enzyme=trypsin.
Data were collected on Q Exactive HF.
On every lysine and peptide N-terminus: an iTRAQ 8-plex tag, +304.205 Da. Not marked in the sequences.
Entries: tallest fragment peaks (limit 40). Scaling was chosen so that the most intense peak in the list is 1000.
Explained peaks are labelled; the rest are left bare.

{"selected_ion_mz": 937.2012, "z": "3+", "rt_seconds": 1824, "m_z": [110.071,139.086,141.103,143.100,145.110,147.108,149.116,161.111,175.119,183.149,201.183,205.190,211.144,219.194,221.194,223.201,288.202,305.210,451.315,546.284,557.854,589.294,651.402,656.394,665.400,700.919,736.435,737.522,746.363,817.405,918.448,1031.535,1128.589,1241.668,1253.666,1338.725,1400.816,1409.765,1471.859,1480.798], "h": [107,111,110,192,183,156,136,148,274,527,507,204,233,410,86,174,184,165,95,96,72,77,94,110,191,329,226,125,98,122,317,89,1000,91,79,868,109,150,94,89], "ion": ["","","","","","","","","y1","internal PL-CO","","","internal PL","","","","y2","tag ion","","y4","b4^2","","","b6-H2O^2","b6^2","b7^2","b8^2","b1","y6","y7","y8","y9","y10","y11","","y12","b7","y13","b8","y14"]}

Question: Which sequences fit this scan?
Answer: KYLTSQAAPLPLTAAEEELR
Confidence in the match: secure
Competing matches: -

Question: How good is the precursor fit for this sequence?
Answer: That is an error of -1.0 ppm, since the calculated m/z is 937.2022.

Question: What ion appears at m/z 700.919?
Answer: The peak at m/z 700.919 belongs to b7^2, i.e. the first 7 residues (KYLTSQA), charge 2+.